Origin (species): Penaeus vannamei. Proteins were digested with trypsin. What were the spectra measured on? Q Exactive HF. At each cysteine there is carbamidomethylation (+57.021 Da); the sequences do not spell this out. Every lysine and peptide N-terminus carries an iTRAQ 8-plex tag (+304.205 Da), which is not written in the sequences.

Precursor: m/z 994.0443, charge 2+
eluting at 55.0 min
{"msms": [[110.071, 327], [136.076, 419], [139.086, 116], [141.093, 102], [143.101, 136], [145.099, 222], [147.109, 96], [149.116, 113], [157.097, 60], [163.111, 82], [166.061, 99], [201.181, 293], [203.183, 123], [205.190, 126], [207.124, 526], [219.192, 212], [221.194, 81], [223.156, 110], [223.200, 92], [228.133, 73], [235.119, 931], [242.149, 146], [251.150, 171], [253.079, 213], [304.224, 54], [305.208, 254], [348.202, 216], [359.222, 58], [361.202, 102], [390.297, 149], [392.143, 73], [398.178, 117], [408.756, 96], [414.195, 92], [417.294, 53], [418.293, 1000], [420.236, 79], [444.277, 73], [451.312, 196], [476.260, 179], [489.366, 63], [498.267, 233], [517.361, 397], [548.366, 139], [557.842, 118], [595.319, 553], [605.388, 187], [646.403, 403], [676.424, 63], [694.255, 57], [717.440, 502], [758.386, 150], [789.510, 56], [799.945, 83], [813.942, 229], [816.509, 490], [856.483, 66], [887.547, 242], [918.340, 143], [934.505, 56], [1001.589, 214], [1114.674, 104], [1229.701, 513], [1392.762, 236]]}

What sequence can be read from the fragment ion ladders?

At charge 2+, a precursor m/z of 994.0443 gives a neutral mass of 1986.074 Da.

y series, C-terminal residue first, counted from water plus a proton (19.018):
y? 361.202: +342.184 = perhaps R + W (order unknown)
y? 498.267: +137.065 = H
y? 595.319: +97.052 = P
y? 758.386: +163.067 = Y
From the last y ion to the intact peptide (MH+): 1228.70 = an unresolved gap

b ions: N-terminus first, starting mass one proton (1.007):
b1 418.293: +417.286 = L/I with the terminal +304.21
b2 517.361: +99.068 = V
b3 646.403: +129.042 = E
b4 717.440: +71.037 = A
b5 816.509: +99.069 = V
b6 887.547: +71.038 = A
b7 1001.589: +114.042 = N
b8 1114.674: +113.085 = L/I
b9 1229.701: +115.027 = D
b10 1392.762: +163.061 = Y

What the steps support is LVEAVANLDYPH(342.184 Da); they leave the rest open. L = Leu or Ile.

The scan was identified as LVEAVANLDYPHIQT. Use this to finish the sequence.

- IQT: calculated 342.190, observed 342.184
Whole peptide: calculated 1986.073 Da, measured 1986.074.

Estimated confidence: very strong
Labelled peaks: 418.29 b1, 235.12 internal-PH, 595.32 y5, 207.12 internal-PH-CO, 1229.70 b9, 717.44 b4, 816.51 b5, 136.08 immonium Y, 646.40 b3, 517.36 b2, 110.07 immonium H, 887.55 b6, 1392.76 b10, 498.27 y4, 813.94 b12++, 348.20 internal-PHI, 1001.59 b7, 476.26 internal-PHIQ, 251.15 internal-HI, 758.39 y6, 390.30 a1, 242.15 internal-IQ, 398.18 internal-YPH, 223.16 internal-HI-CO, 1114.67 b8, 361.20 y3, 414.20 internal-ANLD, 228.13 internal-NL, 489.37 a2, 934.51 b14++